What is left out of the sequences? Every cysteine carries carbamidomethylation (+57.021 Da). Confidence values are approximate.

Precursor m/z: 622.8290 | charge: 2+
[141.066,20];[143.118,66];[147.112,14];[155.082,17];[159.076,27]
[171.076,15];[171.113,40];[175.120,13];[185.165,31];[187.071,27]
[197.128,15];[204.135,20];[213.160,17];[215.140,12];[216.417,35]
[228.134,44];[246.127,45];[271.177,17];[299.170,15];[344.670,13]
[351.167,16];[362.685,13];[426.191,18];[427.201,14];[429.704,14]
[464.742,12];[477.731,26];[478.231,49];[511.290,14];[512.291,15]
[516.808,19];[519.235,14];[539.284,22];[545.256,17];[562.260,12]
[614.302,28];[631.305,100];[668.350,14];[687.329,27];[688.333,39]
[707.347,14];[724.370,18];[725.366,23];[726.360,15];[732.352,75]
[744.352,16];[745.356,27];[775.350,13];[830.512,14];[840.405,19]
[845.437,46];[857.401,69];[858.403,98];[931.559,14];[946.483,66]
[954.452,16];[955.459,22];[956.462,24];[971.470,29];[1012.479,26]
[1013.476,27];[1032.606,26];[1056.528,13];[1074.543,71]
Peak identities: [(175.120, "y(1) +R"), (631.305, "y(5)"), (732.352, "y(6) +T"), (845.437, "y(7) +L"), (946.483, "y(8) +T"), (1074.543, "y(10) +GA"), (171.113, "b(2) +AV"), (228.134, "b(3) +G"), (299.170, "b(4) +A"), (464.742, "y(8)-H2O++"), (1056.528, "y(10)-H2O"), (143.118, "a(2)"), (271.177, "a(4)")]
Plausible peptides:
1. AVGATLTPTEER, 0.99
Chemical formula: C52H89N15O20
Precursor error: +2.1 ppm
Bond coverage: 7 of 11
Measured neutral mass: 1243.643 Da

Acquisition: The biological source of the sample is Bos taurus. The sample: material: testes parenchyma. Digest: trypsin. Setup: Q Exactive, HCD.